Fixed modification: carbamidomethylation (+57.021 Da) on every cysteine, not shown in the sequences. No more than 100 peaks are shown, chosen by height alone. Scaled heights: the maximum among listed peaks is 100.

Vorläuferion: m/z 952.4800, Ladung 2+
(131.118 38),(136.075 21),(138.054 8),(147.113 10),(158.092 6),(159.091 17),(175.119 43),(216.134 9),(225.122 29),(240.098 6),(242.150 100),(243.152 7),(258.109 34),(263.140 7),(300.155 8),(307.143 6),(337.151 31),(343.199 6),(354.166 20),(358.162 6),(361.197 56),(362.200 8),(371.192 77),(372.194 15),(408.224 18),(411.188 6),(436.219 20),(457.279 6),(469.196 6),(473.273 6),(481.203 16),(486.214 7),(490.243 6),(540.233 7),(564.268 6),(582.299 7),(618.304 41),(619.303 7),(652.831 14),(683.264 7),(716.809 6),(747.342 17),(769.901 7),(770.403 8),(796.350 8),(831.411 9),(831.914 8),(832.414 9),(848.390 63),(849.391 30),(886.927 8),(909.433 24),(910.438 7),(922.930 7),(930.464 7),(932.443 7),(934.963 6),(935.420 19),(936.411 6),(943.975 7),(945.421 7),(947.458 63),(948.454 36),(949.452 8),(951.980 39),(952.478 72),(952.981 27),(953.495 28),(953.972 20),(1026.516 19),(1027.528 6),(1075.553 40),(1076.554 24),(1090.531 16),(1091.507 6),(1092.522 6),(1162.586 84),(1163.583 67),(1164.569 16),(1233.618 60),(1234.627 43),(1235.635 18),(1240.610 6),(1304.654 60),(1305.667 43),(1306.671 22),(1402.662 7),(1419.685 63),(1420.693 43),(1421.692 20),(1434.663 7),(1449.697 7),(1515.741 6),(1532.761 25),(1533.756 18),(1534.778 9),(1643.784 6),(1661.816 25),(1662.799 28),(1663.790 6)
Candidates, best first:
- LQELDAASKVTEQEWR selected as M+1 (prob. 0.90)
Modified residues: none
Formula: C82H131N23O29
Calculated mass: 1901.9483 Da
Explained intensity: 75%
Backbone bonds with an ion: 14 of 15
Taxon: Homo sapiens
Residues whose order the peaks leave open: L1-Q2
Annotation:
ion	m/z
y1	175.119
y2	361.197
y3	490.243
y4	618.304
y5	747.342
y6	848.390
y7	947.458
y8	1075.553
y9	1162.586
y10	1233.618
y11	1304.654
y11++	652.831
y12	1419.685
y13	1532.761
y14	1661.816
y14++	831.411
b2	242.150
b3	371.192
y1-NH3	158.092
y12-NH3	1402.662
y13-NH3	1515.741
y14-H2O	1643.784
y15-NH3++	886.927
b2-NH3	225.122
b3-NH3	354.166
a3	343.199
p++	951.980
SK internal	216.134
QE-H2O internal	240.098
QE internal	258.109
LDA internal	300.155
ELD internal	358.162
imm. W	159.091
b2 13C	243.152
y2 13C	362.200
b3 13C	372.194
y4 13C	619.303
y14++ 13C	831.914
y14++ 13C2	832.414
y6 13C	849.391
y7 13C	948.454
y7 13C2	949.452
p++ 13C	952.478
p++ 13C2	952.981
y8 13C	1076.554
y9 13C	1163.583
y10 13C	1234.627
y10 13C2	1235.635
y11 13C	1305.667
y11 13C2	1306.671
y12 13C	1420.693
y12 13C2	1421.692
y13 13C	1533.756

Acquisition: Derived from Homo sapiens. Experimental condition: material: lung tissue; clinical group: lung squamous cell carcinoma tumor; method: label-free LC-MS/MS, Q Exactive, basic reversed-phase fractionation; fraction: bRPLC fraction 12. Enzyme used for proteolysis: trypsin. Fragmentation: HCD.